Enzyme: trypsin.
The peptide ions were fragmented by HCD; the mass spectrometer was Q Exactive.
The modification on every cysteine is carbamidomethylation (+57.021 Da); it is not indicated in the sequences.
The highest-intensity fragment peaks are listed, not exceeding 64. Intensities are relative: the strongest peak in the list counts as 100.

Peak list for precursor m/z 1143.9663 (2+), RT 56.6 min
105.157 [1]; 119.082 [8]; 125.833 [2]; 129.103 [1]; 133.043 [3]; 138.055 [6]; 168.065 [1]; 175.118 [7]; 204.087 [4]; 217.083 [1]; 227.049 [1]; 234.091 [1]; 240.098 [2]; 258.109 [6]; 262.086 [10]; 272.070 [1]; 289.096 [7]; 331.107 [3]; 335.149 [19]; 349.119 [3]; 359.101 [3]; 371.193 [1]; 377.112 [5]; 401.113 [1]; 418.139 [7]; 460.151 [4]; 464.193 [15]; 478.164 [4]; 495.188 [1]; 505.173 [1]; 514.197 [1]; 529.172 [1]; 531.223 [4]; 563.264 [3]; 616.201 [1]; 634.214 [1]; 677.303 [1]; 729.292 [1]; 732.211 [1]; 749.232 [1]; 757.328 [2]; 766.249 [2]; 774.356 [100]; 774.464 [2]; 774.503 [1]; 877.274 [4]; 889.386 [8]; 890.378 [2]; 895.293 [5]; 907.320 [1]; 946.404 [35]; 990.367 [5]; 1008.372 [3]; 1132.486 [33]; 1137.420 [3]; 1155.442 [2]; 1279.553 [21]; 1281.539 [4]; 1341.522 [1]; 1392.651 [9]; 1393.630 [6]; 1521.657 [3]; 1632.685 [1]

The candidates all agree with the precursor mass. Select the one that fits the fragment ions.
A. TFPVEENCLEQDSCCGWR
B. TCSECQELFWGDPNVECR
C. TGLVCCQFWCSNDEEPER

TCSECQELFWGDPNVECR, labeled B.

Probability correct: 0.99
Ions assigned: 133.04 (immonium C(cam)) | 175.12 (y1) | 217.08 (internal-SE) | 234.09 (a2) | 240.10 (internal-QE-H2O) | 258.11 (internal-QE) | 262.09 (b2) | 289.10 (internal-CQ) | 331.11 (b3-H2O) | 335.15 (y2) | 349.12 (b3) | 359.10 (internal-CSE-H2O) | 371.19 (internal-QEL) | 377.11 (internal-CSE) | 418.14 (internal-ECQ) | 460.15 (b4-H2O) | 464.19 (y3) | 478.16 (b4) | 505.17 (internal-SECQ) | 531.22 (internal-CQEL) | 563.26 (y4) | 677.30 (y5) | 749.23 (b6-NH3) | 757.33 (y6-NH3) | 766.25 (b6) | 774.36 (y6) | 877.27 (b7-H2O) | 889.39 (y7) | 895.29 (b7) | 946.40 (y8) | 990.37 (b8-H2O) | 1008.37 (b8) | 1132.49 (y9) | 1155.44 (b9) | 1279.55 (y10) | 1341.52 (b10) | 1392.65 (y11)